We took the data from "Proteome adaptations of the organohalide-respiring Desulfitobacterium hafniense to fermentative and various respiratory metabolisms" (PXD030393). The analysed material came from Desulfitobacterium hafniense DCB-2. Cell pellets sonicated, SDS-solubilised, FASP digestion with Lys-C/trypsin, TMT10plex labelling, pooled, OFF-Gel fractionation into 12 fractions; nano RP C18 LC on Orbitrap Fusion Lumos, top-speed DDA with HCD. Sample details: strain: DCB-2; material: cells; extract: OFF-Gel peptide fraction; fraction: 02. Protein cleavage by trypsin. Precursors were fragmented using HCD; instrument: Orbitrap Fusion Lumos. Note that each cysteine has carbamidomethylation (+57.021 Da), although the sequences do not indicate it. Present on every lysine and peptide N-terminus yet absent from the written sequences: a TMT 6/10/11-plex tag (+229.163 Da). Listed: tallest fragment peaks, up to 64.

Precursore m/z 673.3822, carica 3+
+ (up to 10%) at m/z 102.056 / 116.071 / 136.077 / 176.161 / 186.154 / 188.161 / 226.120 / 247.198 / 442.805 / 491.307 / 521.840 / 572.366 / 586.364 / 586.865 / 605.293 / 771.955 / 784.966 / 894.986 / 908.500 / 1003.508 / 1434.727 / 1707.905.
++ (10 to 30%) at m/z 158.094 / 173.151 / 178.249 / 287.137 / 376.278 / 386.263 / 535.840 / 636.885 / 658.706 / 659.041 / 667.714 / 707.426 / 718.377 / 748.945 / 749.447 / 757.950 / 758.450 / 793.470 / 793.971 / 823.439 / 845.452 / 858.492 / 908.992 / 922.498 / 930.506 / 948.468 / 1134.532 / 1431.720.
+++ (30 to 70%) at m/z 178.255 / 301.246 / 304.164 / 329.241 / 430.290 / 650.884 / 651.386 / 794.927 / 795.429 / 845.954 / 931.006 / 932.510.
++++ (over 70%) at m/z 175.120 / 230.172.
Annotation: 175.12 = y1, 304.16 = y2, 605.29 = y5, 718.38 = y6, 948.47 = y8, 1134.53 = y10, 794.93 = y12²⁺, 845.45 = y13²⁺, 329.24 = b1, 430.29 = b2, 442.81 = b4²⁺, 535.84 = b6²⁺, 586.36 = b7²⁺, 650.88 = b8²⁺, 707.43 = b9²⁺, 757.95 = b10²⁺, 793.47 = b11²⁺, 158.09 = y1-NH3, 287.14 = y2-NH3, 748.95 = b10-H2O²⁺, 301.25 = a1, 102.06 = imm(E), 230.17 = tag ion, 586.87 = b7²⁺ isotope, 651.39 = b8²⁺ isotope, 749.45 = b10-H2O²⁺ isotope, 758.45 = b10²⁺ isotope, 793.97 = b11²⁺ isotope, 795.43 = y12²⁺ isotope, 845.95 = y13²⁺ isotope
Best candidate: VTPKGETELTAEER
Conf.: confident
Precursor mass error: +7.4 ppm
Share of listed intensity explained: 63%
Bond coverage: 11 of 13
Source protein: DNA-directed RNA polymerase subunit beta (rpoB, B8G1V8)
Protein positions: 748-761